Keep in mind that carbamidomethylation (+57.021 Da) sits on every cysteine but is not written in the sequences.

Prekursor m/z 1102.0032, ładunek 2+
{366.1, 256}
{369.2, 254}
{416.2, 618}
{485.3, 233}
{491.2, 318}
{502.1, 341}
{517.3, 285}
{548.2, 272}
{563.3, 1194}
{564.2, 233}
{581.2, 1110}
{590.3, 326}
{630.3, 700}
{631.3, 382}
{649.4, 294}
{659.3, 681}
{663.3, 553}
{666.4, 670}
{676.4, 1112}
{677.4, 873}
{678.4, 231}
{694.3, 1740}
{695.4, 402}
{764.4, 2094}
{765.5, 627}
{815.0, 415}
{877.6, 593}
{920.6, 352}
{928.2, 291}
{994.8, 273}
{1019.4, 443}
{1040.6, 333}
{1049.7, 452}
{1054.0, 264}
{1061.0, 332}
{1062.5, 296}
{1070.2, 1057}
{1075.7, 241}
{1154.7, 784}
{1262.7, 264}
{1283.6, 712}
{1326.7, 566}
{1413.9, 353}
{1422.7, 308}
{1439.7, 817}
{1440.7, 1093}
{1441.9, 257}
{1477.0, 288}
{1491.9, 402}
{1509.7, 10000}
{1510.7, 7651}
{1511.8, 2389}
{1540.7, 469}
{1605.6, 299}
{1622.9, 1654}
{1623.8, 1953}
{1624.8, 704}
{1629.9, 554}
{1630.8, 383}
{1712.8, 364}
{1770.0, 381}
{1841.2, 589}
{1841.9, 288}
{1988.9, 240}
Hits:
#1 SQM[Oxidation]AFLPEENYITGDWTGK - confident
Mods: oxidation on M3; Calculated monoisotopic mass: 2201.9939 Da; Error: -0.9 ppm; Backbone bonds with an ion: 11 of 18; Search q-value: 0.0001; Source protein: Uncharacterized protein (Tb06.4M18.520, Q584T8); Protein positions: 79-97; Protein's organism: Trypanosoma brucei; Residues the ladder does not order: S1-Q2, M3-A4, P7-E8, G14-D15, W16-K19
Peak identities: 416.2 (b4-H2O) | 491.2 (y4) | 563.3 (b5-H2O) | 581.2 (b5) | 663.3 (y6) | 666.4 (a6) | 676.4 (b6-H2O) | 694.3 (b6) | 695.4 (b6 13C) | 764.4 (y7) | 765.5 (y7 13C) | 877.6 (y8) | 920.6 (b8) | 994.8 (y17^2) | 1040.6 (y9) | 1154.7 (y10) | 1283.6 (y11) | 1326.7 (b11) | 1422.7 (b12-NH3) | 1439.7 (b12) | 1509.7 (y13) | 1510.7 (y13 13C) | 1540.7 (b13) | 1622.9 (y14) | 1623.8 (y14 13C) | 1712.8 (b15) | 1770.0 (y15)

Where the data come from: The analysed material came from Trypanosoma brucei brucei TREU927. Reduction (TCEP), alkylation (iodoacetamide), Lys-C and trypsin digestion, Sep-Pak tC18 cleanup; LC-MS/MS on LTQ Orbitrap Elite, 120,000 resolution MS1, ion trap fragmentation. Sample conditions: strain: TREU927; material: affinity-purified mitoribosomal small subunit assembly intermediate. The digest was prepared with trypsin. Spectra were acquired on LTQ Orbitrap Elite. Low-resolution MS/MS; allow 0.5 m/z on fragment masses.